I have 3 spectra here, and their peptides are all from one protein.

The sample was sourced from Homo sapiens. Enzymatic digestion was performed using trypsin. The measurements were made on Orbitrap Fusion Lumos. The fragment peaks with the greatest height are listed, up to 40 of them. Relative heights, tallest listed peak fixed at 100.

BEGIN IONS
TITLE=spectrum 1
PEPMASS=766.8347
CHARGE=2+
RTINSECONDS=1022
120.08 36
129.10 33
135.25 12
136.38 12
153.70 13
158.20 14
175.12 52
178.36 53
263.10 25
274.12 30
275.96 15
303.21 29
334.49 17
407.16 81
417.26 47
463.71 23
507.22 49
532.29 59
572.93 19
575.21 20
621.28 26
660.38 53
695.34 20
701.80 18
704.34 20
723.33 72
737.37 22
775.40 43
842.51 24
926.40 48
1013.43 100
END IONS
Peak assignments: 120.08 immonium F, 175.12 y1+, 263.10 FD internal, 274.12 b3-H2O+, 303.21 y2+, 407.16 b4+, 417.26 y3+, 463.71 y7++, 507.22 y8++, 532.29 y4+, 621.28 y10++, 660.38 y5+, 775.40 y6+, 926.40 y7+, 1013.43 y8+
Suggested sequence: GSFDISC[+47.9847]DKDNKR 90%

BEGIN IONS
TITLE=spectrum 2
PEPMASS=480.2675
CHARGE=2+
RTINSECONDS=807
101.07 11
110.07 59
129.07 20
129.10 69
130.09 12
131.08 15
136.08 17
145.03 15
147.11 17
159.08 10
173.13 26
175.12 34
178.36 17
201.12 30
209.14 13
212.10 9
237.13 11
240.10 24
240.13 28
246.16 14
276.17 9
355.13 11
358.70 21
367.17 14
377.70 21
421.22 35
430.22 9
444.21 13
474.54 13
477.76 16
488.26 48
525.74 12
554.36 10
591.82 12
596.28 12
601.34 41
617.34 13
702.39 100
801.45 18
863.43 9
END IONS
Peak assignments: 101.07 immonium Q, 131.08 a2+, 159.08 b2+, 175.12 y1+, 240.13 b3-H2O+, 246.16 y2+, 488.26 y4+, 601.34 y5+, 702.39 y6+, 801.45 y7+
Suggested sequence: GTVTLNQAR 99%

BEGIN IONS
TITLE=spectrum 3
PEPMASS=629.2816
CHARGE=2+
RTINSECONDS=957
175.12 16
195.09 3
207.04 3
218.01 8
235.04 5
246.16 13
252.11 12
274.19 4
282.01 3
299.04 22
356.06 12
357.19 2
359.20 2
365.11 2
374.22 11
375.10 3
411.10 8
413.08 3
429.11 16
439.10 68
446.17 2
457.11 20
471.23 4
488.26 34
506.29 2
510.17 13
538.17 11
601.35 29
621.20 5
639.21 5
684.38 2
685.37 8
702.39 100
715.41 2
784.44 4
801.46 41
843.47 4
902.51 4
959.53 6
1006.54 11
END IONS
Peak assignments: 175.12 y1+, 235.04 b2-CH4SO+, 246.16 y2+, 299.04 b2+, 356.06 b3+, 357.19 y3-NH3+, 359.20 GTVT internal, 374.22 y3+, 429.11 a4+, 439.10 b4-H2O+, 457.11 b4+, 471.23 y4-NH3+, 488.26 y4+, 538.17 b5-H2O+, 601.35 y5+, 639.21 b6-H2O+, 684.38 y6-H2O+, 685.37 y6-NH3+, 702.39 y6+, 784.44 y7-NH3+, 801.46 y7+, 902.51 y8+, 959.53 y9+
Suggested sequence: C[+47.9847]M[+15.9949]GTVTLNQAR 90%

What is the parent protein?
Cathelicidin antimicrobial peptide (CAMP, P49913).

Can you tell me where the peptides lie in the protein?
CMGTVTLNQAR (108-118), GTVTLNQAR (110-118), GSFDISCDKDNKR (119-131).

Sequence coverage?
24 of the 170 residues, or 14%.